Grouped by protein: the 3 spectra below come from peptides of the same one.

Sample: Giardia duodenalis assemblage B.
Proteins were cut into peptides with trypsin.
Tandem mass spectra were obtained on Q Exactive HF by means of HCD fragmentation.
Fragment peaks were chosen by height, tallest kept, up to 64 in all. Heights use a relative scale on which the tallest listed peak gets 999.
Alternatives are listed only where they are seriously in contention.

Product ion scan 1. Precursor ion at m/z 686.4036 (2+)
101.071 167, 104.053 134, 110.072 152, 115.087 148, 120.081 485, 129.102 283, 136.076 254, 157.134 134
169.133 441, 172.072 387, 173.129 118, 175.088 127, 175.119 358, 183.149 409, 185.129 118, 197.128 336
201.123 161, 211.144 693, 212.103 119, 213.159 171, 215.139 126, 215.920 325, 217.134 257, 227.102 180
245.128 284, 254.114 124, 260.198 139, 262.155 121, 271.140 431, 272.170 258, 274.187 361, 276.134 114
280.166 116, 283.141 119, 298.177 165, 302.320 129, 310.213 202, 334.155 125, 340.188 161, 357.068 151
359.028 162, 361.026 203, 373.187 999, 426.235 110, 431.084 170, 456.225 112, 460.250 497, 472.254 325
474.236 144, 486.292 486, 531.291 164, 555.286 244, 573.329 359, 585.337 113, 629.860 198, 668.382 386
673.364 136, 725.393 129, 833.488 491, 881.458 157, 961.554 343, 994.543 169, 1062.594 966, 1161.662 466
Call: LPVTQFLLGEVR - 99%
Marked peaks:
ion	m/z
imm. Q	101.071
imm. F	120.081
y1	175.119
a2	183.149
b2	211.144
y2	274.187
int PVT-H2O	280.166
int PVT	298.177
b3	310.213
int PVTQ	426.235
y4	460.250
y5	573.329
y11 2+	629.860
b6-H2O	668.382
y7	833.488
y8	961.554
y9	1062.594
y10	1161.662

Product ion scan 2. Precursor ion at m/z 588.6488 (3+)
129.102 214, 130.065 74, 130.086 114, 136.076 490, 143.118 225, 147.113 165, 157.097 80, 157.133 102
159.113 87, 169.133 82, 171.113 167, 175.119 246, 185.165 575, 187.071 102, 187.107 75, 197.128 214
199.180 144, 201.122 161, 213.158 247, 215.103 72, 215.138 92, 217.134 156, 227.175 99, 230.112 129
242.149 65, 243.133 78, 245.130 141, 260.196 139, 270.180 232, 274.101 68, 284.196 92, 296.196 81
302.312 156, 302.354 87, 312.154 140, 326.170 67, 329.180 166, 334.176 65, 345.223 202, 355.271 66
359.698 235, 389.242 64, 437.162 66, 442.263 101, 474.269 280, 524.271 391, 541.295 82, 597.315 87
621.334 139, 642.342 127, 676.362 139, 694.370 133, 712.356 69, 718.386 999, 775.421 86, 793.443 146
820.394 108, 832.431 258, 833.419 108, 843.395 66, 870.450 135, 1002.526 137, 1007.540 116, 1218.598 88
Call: VIGIYSEGLNPFEGIR - 99%
Marked peaks:
ion	m/z
imm. Y	136.076
int IG-CO	143.118
int IG	171.113
y1	175.119
a2	185.165
int EG	187.071
b2	213.158
b3	270.180
int SEG	274.101
int IGI	284.196
int GIY	334.176
y3	345.223
y6 2+	359.698
y4	474.269
y5	621.334
y6	718.386
y7	832.431
y9	1002.526
y11	1218.598

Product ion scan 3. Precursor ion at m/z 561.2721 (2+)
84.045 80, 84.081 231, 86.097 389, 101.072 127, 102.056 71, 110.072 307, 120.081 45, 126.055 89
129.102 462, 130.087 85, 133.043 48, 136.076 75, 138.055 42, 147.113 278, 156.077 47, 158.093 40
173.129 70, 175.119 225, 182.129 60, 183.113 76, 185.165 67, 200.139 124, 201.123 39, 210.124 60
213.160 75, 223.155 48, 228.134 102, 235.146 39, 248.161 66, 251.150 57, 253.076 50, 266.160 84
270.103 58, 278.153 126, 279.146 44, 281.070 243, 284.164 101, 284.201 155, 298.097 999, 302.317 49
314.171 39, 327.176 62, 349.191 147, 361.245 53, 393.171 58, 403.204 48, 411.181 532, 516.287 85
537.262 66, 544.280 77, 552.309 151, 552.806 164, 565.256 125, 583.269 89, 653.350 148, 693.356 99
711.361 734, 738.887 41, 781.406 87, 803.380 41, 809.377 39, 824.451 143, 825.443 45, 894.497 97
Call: C(+57.02)HIPGC(+57.02)LHK - 99%
Marked peaks:
ion	m/z
imm. K-NH3	84.081
imm. L/I	86.097
imm. H	110.072
y1-H2O	129.102
y1-NH3	130.087
a1	133.043
y1	147.113
int HI-CO	223.155
int HI	251.150
y2-H2O	266.160
a2	270.103
y4 2+	279.146
b2	298.097
b3-H2O	393.171
b3	411.181
a5	537.262
b5	565.256
y6	711.361
y7	824.451

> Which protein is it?
ATP-dependent carboxylate-amine ligase/ ATP-grasp domain protein (QR46_2920, A0A132NSM3).

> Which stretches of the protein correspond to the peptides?
CHIPGCLHK (109-117), LPVTQFLLGEVR (229-240), VIGIYSEGLNPFEGIR (608-623).

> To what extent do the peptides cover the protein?
They cover 37 of 930 residues (4%).